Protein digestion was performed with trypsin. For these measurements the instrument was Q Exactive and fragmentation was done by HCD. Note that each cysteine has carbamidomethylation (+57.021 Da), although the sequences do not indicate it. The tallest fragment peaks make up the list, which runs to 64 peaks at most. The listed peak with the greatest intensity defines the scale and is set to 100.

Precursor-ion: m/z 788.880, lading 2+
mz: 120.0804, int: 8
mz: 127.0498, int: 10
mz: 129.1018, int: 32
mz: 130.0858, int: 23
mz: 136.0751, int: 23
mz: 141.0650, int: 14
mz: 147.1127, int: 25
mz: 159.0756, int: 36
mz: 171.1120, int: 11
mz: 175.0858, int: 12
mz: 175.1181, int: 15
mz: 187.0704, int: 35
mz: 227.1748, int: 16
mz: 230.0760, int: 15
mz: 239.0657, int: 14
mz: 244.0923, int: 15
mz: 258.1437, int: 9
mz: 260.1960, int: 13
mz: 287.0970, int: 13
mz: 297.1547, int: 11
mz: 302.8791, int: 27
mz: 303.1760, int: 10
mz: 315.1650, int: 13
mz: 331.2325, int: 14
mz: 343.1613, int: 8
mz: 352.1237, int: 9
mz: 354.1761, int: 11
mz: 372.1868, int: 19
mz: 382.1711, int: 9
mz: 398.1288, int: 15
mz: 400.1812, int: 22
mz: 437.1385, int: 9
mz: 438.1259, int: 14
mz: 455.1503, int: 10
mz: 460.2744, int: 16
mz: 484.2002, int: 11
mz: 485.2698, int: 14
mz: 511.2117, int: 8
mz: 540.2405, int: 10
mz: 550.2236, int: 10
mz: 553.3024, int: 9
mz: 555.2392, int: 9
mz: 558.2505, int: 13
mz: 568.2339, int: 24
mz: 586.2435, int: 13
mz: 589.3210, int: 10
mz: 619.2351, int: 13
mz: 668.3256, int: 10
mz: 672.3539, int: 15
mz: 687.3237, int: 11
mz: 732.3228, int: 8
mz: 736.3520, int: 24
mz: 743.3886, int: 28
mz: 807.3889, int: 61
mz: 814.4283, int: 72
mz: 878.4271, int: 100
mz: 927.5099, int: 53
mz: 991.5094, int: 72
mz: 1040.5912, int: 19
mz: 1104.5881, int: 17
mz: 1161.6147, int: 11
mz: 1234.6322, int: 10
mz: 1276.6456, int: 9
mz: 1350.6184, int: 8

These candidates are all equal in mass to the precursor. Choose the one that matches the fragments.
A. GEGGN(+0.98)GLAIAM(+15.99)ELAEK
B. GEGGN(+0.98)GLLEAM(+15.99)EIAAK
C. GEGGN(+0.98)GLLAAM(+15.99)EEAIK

GEGGN(+0.98)GLLAAM(+15.99)EEAIK, candidate C. Ion types: b and y; matched: 12 for A, 9 for B and 15 for C.

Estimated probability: 0.99
Peak assignments: 129.1018 = y1-H2O | 130.0858 = y1-NH3 | 147.1127 = y1 | 159.0756 = a2 | 171.1120 = int GL | 187.0704 = b2 | 227.1748 = int LL | 230.0760 = int GGN(+0.98) | 244.0923 = b3 | 260.1960 = y2 | 287.0970 = int GGN(+0.98)G | 331.2325 = y3 | 343.1613 = int GN(+0.98)GL | 398.1288 = b5-H2O | 455.1503 = b6-H2O | 460.2744 = y4 | 558.2505 = a7 | 568.2339 = b7-H2O | 586.2435 = b7 | 589.3210 = y5 | 672.3539 = y6-CH4SO | 736.3520 = y6 | 743.3886 = y7-CH4SO | 807.3889 = y7 | 814.4283 = y8-CH4SO | 878.4271 = y8 | 927.5099 = y9-CH4SO | 991.5094 = y9 | 1040.5912 = y10-CH4SO | 1104.5881 = y10 | 1161.6147 = y11 | 1276.6456 = y12